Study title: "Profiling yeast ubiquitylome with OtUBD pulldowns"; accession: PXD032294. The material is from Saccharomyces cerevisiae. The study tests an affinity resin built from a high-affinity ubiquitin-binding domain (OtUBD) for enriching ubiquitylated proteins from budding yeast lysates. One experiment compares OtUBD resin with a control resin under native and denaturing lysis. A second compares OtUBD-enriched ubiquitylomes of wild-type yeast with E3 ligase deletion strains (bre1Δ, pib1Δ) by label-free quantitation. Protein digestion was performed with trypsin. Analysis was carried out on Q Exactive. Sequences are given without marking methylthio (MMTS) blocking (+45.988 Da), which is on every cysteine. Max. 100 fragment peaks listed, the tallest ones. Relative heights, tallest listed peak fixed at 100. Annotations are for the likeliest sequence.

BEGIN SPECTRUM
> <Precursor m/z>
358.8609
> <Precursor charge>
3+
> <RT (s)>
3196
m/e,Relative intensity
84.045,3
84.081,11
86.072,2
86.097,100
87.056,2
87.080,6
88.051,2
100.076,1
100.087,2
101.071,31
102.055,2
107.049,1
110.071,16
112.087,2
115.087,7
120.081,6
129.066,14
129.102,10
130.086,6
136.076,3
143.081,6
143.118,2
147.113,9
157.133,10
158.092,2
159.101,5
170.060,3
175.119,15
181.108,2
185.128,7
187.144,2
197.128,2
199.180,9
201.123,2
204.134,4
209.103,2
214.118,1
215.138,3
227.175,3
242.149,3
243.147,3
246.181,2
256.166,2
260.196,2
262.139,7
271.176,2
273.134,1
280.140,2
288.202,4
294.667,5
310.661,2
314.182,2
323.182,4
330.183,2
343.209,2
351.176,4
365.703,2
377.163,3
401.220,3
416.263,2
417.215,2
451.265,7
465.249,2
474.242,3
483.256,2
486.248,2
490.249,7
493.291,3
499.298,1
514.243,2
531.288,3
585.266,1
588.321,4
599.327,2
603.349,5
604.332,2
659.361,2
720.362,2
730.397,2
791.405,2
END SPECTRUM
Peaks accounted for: 86.097 [Imm-L/I], 84.081 [Imm-K-NH3], 129.102 [y1-H2O], 147.113 [y1], 130.086 [y1-NH3], 84.045 [Imm-E-H2O], 401.220 [y7++], 102.055 [Imm-E]
Candidate peptides:
1) TTAEIEVSPK (35%)
2) ASRQRDVDK (15%)
More than one peptide fits the precursor and some of the fragments.